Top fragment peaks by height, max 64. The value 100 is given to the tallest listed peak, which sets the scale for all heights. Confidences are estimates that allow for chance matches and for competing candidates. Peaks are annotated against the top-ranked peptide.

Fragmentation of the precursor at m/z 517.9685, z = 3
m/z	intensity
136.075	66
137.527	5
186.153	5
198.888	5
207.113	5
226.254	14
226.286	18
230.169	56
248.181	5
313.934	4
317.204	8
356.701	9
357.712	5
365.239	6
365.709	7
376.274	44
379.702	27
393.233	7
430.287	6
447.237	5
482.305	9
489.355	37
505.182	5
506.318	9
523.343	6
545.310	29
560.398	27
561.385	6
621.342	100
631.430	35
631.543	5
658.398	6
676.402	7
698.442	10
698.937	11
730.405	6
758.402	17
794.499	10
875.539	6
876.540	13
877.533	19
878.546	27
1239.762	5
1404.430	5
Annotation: b3 621.342, immonium Y 136.075, cleaved tag 230.169, y1 376.274, y2 489.355, y4 631.430, b4(2+) 379.702, y3 560.398, b4 758.402, y5 794.499, b2 506.318, b1 393.233, a4 730.405, a1 365.239
Possible peptides:
1. [TMT6plex]-YIDHYAAIK[TMT6plex]	almost certain
Precursor error: -1.7 ppm | Backbone bonds with an ion: 8 of 8 | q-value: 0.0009 | From protein: F-box only protein 3 (FBXO3, Q9UK99) | Position in protein: 89-97 | Residues whose order the peaks leave open: none

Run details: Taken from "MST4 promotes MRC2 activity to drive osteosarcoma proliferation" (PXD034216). Material from Homo sapiens was analysed. The sample: strain: SaOS-2; material: osteosarcoma cells; tmt mix: MST4 overexpression and empty vector control, three replicates each. Peptides were produced with trypsin as the protease. The fragmentation method was HCD, and the measurements were made on Orbitrap Fusion.